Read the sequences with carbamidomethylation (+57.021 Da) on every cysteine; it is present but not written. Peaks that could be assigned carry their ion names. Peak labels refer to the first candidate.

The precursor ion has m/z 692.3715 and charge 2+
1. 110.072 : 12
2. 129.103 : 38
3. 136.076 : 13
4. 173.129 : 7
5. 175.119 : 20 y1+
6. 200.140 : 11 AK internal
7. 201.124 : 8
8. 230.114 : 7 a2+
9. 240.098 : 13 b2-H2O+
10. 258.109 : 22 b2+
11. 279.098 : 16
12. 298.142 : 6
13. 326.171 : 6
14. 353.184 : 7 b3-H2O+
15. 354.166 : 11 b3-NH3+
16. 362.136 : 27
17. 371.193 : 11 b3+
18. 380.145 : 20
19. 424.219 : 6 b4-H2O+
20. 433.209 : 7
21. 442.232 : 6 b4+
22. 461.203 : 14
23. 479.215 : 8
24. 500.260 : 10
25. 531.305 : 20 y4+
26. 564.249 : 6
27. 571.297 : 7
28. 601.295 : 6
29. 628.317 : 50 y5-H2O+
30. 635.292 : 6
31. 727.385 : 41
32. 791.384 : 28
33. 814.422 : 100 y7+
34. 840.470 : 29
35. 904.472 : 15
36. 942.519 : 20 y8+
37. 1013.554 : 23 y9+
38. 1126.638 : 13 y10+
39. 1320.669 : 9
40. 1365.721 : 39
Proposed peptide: QEIAKPADWVAR (near certain, 99%)
Modified residues: none
Bond coverage: 6 of 11
Precursor neutral mass: 1382.728 Da
Residues whose order the peaks leave open: Q1-E2, P6-D8, W9-A11

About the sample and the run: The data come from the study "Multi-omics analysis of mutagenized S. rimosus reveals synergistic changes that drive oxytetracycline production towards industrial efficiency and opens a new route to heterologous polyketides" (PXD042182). Organism of origin: Streptomyces rimosus subsp. rimosus. Conditions of this sample: material: cells. Enzyme: trypsin. Mass spectrometer used: Q Exactive HF. The software merged each recognised isotope cluster into one peak at charge 1.